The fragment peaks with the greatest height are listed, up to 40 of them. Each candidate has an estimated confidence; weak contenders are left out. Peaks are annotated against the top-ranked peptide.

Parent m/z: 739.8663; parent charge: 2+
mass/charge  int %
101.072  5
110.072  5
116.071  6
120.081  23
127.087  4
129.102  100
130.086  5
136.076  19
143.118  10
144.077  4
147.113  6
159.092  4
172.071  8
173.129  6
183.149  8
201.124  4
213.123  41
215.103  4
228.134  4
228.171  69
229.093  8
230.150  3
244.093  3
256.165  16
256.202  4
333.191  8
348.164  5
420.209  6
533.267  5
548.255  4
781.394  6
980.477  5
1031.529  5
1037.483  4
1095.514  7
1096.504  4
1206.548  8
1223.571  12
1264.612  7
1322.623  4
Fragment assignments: imm. Q 101.07; imm. F 120.08; a1 129.10; y1-NH3 130.09; y1 147.11; imm. W 159.09; internal VQ 228.13; a2 228.17; internal QD 244.09; b2 256.17; y2 333.19; y4 533.27; y9^2 548.26; y6 781.39; y8 980.48; y9 1095.51; y10-NH3 1206.55; y10 1223.57; y11 1322.62
Candidates:
#1 (+57.02)-VVQDAQTFAEWK 0.85
Modified residues: carbamidomethylation on the N-terminus; Molecular formula: C67H99N17O21; Calculated mass: 1477.7201 Da; Error: -1.4 ppm; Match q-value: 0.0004; Organism: Homo sapiens; Neutral mass: 1477.718 Da

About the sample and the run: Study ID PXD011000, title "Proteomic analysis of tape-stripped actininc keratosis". organism=Homo sapiens. The sample: material: skin stratum corneum (tape strip); clinical group: actinic keratosis lesion. Proteins were cut into peptides with trypsin. The measurements used Q Exactive as the mass spectrometer and HCD for fragmentation.